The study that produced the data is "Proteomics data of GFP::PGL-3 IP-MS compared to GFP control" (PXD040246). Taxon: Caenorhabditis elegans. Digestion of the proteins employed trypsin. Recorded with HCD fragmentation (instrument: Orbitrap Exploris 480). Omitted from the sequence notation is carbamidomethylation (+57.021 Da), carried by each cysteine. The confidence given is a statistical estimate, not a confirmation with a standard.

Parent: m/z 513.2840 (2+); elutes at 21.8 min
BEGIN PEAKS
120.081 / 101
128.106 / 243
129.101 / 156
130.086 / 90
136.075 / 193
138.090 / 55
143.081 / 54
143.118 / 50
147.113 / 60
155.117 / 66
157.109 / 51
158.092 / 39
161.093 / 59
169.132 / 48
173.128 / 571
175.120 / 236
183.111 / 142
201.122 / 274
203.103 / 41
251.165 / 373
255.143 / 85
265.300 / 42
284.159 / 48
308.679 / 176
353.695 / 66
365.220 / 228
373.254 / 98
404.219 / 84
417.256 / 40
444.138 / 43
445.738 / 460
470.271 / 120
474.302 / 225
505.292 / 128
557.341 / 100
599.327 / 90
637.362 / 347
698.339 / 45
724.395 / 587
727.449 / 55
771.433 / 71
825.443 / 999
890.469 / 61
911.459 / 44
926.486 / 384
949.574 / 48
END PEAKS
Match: VTTSYTVVR - 99%
PTMs: none
Calculated mass: 1024.5553 Da
Explained intensity: 58%
Bond coverage: 7 of 8
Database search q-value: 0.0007
From protein: Protein sumv-1 (sumv-1, P46582)
Location: 703-711
Organism: Caenorhabditis elegans
Labelled peaks: imm(Y) 136.075; y(1)-H2O 157.109; y(1)-NH3 158.092; a(2) 173.128; y(1) 175.120; b(2)-H2O 183.111; b(2) 201.122; internal-TT 203.103; b(3)-H2O 284.159; y(6)-H2O²⁺ 353.695; y(3) 373.254; y(7)-H2O²⁺ 404.219; y(4) 474.302; y(5) 637.362; y(6) 724.395; y(7) 825.443; y(8) 926.486